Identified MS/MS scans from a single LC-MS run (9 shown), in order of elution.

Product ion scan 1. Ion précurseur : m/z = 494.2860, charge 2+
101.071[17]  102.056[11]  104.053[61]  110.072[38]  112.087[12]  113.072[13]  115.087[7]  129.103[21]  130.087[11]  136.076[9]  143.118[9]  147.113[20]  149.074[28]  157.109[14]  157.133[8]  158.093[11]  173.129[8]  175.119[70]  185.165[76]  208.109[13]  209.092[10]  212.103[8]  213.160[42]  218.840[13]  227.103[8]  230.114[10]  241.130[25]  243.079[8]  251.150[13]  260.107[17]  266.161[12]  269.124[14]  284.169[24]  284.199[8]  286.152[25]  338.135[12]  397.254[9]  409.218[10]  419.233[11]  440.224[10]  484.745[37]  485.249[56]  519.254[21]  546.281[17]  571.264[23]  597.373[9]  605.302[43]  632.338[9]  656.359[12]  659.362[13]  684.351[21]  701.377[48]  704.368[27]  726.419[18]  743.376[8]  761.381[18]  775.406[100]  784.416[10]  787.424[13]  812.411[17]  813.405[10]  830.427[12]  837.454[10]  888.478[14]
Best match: VIAVSNTQR
Estimated confidence: almost certain
Lower-ranked matches: n/a
Precursor error: +6.6 ppm; Order not shown by the fragments: V1-I2, S5-Q8
Marked peaks: 175.119 -> y1+, 605.302 -> y5+, 704.368 -> y6+, 775.406 -> y7+, 213.160 -> b2+, 284.199 -> b3+, 157.109 -> y1-H2O+, 158.093 -> y1-NH3+, 286.152 -> y2-NH3+, 185.165 -> a2+, 101.071 -> Q immonium, 112.087 -> R-NH3 immonium

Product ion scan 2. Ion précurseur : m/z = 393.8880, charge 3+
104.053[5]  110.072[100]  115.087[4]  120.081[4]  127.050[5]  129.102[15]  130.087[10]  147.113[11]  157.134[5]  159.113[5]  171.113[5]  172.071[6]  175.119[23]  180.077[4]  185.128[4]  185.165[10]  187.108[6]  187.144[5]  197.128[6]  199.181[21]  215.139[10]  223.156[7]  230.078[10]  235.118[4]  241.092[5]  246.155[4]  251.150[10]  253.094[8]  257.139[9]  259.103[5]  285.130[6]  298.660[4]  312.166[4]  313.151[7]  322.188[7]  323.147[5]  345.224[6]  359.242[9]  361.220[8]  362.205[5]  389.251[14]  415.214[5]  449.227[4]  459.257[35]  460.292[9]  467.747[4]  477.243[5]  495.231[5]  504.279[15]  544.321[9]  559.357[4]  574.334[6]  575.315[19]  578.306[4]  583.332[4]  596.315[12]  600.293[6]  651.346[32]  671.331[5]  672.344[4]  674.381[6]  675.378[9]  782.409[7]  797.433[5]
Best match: ILGNSVHPGSAK
Estimated confidence: almost certain
Lower-ranked matches: n/a
Precursor error: +1.2 ppm; Order not shown by the fragments: G3-N4, S5-V6, G9-A11
Marked peaks: 147.113 -> y1+, 362.205 -> y4+, 459.257 -> y5+, 596.315 -> y6+, 298.660 -> y6++, 782.409 -> y8+, 477.243 -> y10++, 129.102 -> y1-H2O+, 130.087 -> y1-NH3+, 578.306 -> y6-H2O+, 199.181 -> a2+, 241.092 -> internal GNS-H2O, 259.103 -> internal GNS, 313.151 -> internal PGSA, 110.072 -> H immonium
Further peaks fit a co-eluting peptide: HLAALAGQHMK (3+), giving 251.150 -> b2+, 322.188 -> b3+, 415.214 -> y3+, 600.293 -> y5+, 671.331 -> y6+

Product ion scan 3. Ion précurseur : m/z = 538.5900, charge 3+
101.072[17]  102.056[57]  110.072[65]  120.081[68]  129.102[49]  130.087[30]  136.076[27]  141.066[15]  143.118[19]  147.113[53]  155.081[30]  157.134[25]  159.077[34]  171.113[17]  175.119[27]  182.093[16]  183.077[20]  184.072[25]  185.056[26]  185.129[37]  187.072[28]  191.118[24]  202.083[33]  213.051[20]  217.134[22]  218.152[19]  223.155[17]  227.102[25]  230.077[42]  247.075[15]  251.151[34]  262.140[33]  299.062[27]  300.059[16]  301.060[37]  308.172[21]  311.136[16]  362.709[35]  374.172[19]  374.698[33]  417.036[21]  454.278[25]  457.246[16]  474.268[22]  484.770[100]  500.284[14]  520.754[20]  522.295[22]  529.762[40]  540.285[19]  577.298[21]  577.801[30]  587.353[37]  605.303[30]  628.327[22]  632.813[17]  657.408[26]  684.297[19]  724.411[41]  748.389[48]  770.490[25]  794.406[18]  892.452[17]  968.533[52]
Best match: NDETGEPFHIQQAK
Estimated confidence: almost certain
Lower-ranked matches: n/a
Precursor error: +0.0 ppm; Order not shown by the fragments: N1-D2, G5-E6, P7-F8
Marked peaks: 147.113 -> y1+, 218.152 -> y2+, 474.268 -> y4+, 587.353 -> y5+, 724.411 -> y6+, 362.709 -> y6++, 968.533 -> y8+, 484.770 -> y8++, 577.801 -> y10++, 628.327 -> y11++, 230.077 -> b2+, 129.102 -> y1-H2O+, 130.087 -> y1-NH3+, 457.246 -> y4-NH3+, 540.285 -> y9-H2O++, 213.051 -> b2-NH3+, 202.083 -> a2+, 374.172 -> internal EPF, 101.072 -> Q immonium, 102.056 -> E immonium, 110.072 -> H immonium, 120.081 -> F immonium

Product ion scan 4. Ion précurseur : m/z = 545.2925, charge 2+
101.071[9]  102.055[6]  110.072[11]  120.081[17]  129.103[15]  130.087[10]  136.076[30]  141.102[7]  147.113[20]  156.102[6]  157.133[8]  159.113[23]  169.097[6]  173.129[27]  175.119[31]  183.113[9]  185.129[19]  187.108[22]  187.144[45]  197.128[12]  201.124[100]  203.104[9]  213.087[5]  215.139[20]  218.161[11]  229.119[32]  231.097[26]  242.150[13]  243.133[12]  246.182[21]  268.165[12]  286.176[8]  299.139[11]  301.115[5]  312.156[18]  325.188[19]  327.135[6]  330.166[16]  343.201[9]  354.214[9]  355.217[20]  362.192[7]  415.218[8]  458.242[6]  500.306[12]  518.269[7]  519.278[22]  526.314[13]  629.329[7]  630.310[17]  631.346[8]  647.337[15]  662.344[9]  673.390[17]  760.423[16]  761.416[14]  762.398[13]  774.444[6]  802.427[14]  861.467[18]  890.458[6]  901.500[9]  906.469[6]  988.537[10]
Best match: DLTLQGTDVK
Estimated confidence: almost certain
Lower-ranked matches: n/a
Precursor error: -0.8 ppm; Order not shown by the fragments: D1-L2, G6-D8
Marked peaks: 147.113 -> y1+, 246.182 -> y2+, 519.278 -> y5+, 647.337 -> y6+, 760.423 -> y7+, 861.467 -> y8+, 229.119 -> b2+, 330.166 -> b3+, 129.103 -> y1-H2O+, 130.087 -> y1-NH3+, 343.201 -> y3-H2O+, 629.329 -> y6-H2O+, 630.310 -> y6-NH3+, 312.156 -> b3-H2O+, 201.124 -> a2+, 101.071 -> Q immonium

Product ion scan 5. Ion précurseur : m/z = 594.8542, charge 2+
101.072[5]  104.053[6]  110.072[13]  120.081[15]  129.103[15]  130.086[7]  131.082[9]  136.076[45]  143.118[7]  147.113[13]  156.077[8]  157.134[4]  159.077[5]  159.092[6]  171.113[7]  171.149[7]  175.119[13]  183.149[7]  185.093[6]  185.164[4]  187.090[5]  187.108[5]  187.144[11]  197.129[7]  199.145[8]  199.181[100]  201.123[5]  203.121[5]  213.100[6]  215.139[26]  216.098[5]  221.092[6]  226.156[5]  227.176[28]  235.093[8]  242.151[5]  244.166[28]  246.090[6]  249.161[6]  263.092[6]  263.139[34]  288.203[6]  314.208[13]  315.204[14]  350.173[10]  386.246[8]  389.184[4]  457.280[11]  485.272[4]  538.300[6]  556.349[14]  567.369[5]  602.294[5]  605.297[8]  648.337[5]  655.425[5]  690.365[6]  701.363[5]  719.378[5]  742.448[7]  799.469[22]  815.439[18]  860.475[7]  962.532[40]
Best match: LIYGSVVAAAPK
Estimated confidence: almost certain
Lower-ranked matches: n/a
Precursor error: +2.0 ppm; Order not shown by the fragments: S5-V6
Marked peaks: 147.113 -> y1+, 244.166 -> y2+, 315.204 -> y3+, 457.280 -> y5+, 556.349 -> y6+, 742.448 -> y8+, 799.469 -> y9+, 962.532 -> y10+, 227.176 -> b2+, 129.103 -> y1-H2O+, 130.086 -> y1-NH3+, 226.156 -> y2-H2O+, 199.181 -> a2+, 143.118 -> internal VA-CO, 171.113 -> internal VA, 171.149 -> internal VV-CO, 187.108 -> internal SV, 199.145 -> internal VV, 221.092 -> internal YG, 242.151 -> internal VAA, 136.076 -> Y immonium

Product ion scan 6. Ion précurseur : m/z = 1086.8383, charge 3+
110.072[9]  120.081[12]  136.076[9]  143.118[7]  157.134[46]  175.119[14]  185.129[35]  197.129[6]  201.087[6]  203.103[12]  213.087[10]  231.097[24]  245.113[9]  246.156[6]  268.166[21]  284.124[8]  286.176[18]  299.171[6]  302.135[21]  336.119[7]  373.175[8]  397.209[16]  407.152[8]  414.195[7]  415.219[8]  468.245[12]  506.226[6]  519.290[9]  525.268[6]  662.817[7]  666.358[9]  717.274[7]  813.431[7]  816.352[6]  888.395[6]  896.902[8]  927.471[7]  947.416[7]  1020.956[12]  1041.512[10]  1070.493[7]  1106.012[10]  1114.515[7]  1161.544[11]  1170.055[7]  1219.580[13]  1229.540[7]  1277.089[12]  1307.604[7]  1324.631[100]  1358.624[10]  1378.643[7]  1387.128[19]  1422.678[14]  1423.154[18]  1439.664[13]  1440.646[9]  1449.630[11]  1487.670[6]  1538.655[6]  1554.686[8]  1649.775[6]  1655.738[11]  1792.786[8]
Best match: ALTEAGYDVQAVFTHTDDPGENNFFSSVAR
Estimated confidence: almost certain
Lower-ranked matches: n/a
Precursor error: +0.9 ppm; Order not shown by the fragments: A1-L2, V9-Q10, P19-E21, S26-V28
Marked peaks: 175.119 -> y1+, 246.156 -> y2+, 519.290 -> y5+, 666.358 -> y6+, 813.431 -> y7+, 927.471 -> y8+, 1041.512 -> y9+, 1324.631 -> y12+, 662.817 -> y12++, 1439.664 -> y13+, 1554.686 -> y14+, 1655.738 -> y15+, 1792.786 -> y16+, 896.902 -> y16++, 947.416 -> y17++, 1020.956 -> y18++, 1070.493 -> y19++, 1106.012 -> y20++, 1219.580 -> y22++, 1277.089 -> y23++, 1358.624 -> y24++, 1387.128 -> y25++, 185.129 -> b2+, 286.176 -> b3+, 415.219 -> b4+, 1307.604 -> y12-NH3+, 888.395 -> y16-NH3++, 268.166 -> b3-H2O+, 397.209 -> b4-H2O+, 468.245 -> b5-H2O+, 525.268 -> b6-H2O+, 157.134 -> a2+, 201.087 -> internal EA, 203.103 -> internal TE-CO, 213.087 -> internal DP, 231.097 -> internal TE, 284.124 -> internal PGE, 299.171 -> internal VQA, 302.135 -> internal TEA, 336.119 -> internal GYD, 506.226 -> internal YDVQ, 110.072 -> H immonium, 120.081 -> F immonium, 136.076 -> Y immonium

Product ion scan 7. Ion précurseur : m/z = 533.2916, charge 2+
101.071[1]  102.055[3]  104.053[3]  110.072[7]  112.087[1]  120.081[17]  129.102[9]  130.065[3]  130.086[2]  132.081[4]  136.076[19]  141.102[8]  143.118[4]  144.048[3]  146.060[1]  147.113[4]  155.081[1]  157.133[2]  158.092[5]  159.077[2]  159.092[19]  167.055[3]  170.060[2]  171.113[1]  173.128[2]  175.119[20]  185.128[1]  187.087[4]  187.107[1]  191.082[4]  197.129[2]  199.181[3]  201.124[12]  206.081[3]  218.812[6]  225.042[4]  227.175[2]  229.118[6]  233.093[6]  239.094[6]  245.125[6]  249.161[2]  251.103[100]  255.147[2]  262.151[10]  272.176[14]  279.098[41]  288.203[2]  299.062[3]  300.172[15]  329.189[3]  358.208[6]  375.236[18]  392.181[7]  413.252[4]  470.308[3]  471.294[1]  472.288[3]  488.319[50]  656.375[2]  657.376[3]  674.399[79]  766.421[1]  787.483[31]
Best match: DYLWILSR
Estimated confidence: almost certain
Lower-ranked matches: n/a
Precursor error: +3.0 ppm; Order not shown by the fragments: D1-Y2
Marked peaks: 175.119 -> y1+, 262.151 -> y2+, 375.236 -> y3+, 488.319 -> y4+, 674.399 -> y5+, 787.483 -> y6+, 279.098 -> b2+, 392.181 -> b3+, 158.092 -> y1-NH3+, 245.125 -> y2-NH3+, 358.208 -> y3-NH3+, 470.308 -> y4-H2O+, 471.294 -> y4-NH3+, 657.376 -> y5-NH3+, 329.189 -> y5-NH3++, 251.103 -> a2+, 173.128 -> internal LS-CO, 199.181 -> internal IL-CO, 201.124 -> internal LS, 227.175 -> internal IL, 272.176 -> internal LW-CO, 300.172 -> internal LW, 413.252 -> internal LWI, 112.087 -> R-NH3 immonium, 136.076 -> Y immonium, 159.092 -> W immonium

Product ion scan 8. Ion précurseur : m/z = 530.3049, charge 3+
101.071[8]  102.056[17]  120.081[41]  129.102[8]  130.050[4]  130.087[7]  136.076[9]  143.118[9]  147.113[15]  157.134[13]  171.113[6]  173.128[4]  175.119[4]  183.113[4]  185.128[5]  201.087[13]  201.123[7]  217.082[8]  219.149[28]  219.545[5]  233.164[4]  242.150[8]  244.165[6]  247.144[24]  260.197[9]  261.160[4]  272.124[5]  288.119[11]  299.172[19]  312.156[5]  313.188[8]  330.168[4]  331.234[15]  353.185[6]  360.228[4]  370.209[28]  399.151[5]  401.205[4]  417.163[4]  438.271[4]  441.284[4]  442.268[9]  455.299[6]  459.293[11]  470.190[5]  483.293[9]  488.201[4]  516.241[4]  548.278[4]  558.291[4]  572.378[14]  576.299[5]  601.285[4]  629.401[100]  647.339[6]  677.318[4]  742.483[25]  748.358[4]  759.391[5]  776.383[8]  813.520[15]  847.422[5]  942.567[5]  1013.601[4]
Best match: VFLSEAEAIGLQALK
Estimated confidence: almost certain
Lower-ranked matches: n/a
Precursor error: +3.6 ppm; Order not shown by the fragments: V1-F2, S4-E5
Marked peaks: 147.113 -> y1+, 260.197 -> y2+, 331.234 -> y3+, 459.293 -> y4+, 572.378 -> y5+, 629.401 -> y6+, 742.483 -> y7+, 813.520 -> y8+, 942.567 -> y9+, 1013.601 -> y10+, 247.144 -> b2+, 360.228 -> b3+, 576.299 -> b5+, 647.339 -> b6+, 776.383 -> b7+, 847.422 -> b8+, 129.102 -> y1-H2O+, 130.087 -> y1-NH3+, 441.284 -> y4-H2O+, 442.268 -> y4-NH3+, 558.291 -> b5-H2O+, 219.149 -> a2+, 143.118 -> internal IG-CO, 157.134 -> internal AI-CO, 171.113 -> internal IG, 173.128 -> internal LS-CO, 183.113 -> internal LS-H2O, 185.128 -> internal AI, 201.087 -> internal EA, 201.123 -> internal LS, 217.082 -> internal SE, 233.164 -> internal FL-CO, 242.150 -> internal LQ, 261.160 -> internal FL, 272.124 -> internal AEA, 288.119 -> internal SEA, 299.172 -> internal GLQ, 312.156 -> internal LSE-H2O, 313.188 -> internal LQA, 330.168 -> internal LSE, 370.209 -> internal GLQA, 401.205 -> internal LSEA, 417.163 -> internal SEAE, 101.071 -> Q immonium, 102.056 -> E immonium, 120.081 -> F immonium

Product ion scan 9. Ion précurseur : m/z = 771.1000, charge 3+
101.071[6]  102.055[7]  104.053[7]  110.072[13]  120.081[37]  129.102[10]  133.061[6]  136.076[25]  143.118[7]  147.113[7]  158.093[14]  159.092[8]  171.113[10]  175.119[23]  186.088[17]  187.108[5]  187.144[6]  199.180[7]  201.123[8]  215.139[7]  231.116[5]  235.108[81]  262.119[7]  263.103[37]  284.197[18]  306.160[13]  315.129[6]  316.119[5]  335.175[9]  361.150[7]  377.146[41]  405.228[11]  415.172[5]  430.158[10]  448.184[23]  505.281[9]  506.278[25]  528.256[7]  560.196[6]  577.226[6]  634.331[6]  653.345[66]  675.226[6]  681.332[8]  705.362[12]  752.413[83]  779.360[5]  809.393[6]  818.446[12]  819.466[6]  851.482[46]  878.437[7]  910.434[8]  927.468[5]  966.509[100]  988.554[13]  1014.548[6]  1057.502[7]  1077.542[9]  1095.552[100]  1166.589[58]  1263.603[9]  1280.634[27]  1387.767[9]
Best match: LGIIGYGHIGTQLGILAEGLGMK
Estimated confidence: highly likely
Lower-ranked matches: n/a
Precursor error: +0.5 ppm; Order not shown by the fragments: L1-G2, I4-I9, G10-L13, G14-I15, A17-E18, G19-L20, G21-M22
Marked peaks: 147.113 -> y1+, 335.175 -> y3+, 505.281 -> y5+, 705.362 -> y7+, 818.446 -> y8+, 988.554 -> y10+, 1387.767 -> y14+, 1014.548 -> y20++, 171.113 -> b2+, 284.197 -> b3+, 129.102 -> y1-H2O+, 143.118 -> a2+, 101.071 -> Q immonium, 102.055 -> E immonium, 104.053 -> M immonium, 110.072 -> H immonium, 136.076 -> Y immonium

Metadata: The protein sample was treated with trypsin for digestion. Analysis was carried out on Q Exactive.